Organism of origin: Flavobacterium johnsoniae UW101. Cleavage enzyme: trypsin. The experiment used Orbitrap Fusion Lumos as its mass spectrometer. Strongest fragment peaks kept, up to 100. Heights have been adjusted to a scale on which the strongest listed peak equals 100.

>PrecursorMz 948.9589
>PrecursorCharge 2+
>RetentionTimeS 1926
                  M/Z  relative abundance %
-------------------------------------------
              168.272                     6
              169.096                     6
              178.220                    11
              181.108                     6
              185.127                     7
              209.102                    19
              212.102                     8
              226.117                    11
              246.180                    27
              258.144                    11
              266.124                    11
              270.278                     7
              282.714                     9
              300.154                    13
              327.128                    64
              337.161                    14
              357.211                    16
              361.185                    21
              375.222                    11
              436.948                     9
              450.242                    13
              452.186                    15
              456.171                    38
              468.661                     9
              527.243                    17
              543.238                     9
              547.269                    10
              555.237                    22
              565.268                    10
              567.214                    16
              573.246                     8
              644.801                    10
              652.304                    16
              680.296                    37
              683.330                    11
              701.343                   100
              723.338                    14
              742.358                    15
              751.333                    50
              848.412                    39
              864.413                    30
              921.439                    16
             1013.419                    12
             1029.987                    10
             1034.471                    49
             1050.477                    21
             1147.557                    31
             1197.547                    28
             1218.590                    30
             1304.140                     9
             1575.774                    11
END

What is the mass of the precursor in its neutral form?
1895.903 Da, i.e. (m/z − 1.00728) × 2.

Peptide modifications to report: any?
No modification to report.

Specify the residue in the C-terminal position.
The residue is lysine (K).

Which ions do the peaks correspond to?
246.180 is y(2); 375.222 is y(3); 547.269 is y(5); 701.343 is y(7); 848.412 is y(8); 1034.471 is y(10); 1147.557 is y(11); 1218.590 is y(12); 742.358 is y(15)++; 185.127 is b(2); 300.154 is b(3); 357.211 is y(3)-H2O; 683.330 is y(7)-H2O; 212.102 is internal PGG; 266.124 is internal GAH; 327.128 is internal PGGD; 337.161 is internal GAHA; 456.171 is internal PGGDE; 555.237 is internal PGGDEV

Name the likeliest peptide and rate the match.
LADNGAHALGEFPGGDEVK
Est. probability: 90%

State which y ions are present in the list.
y2, y3, y5, y7, y8, y10, y11, y12 and y15.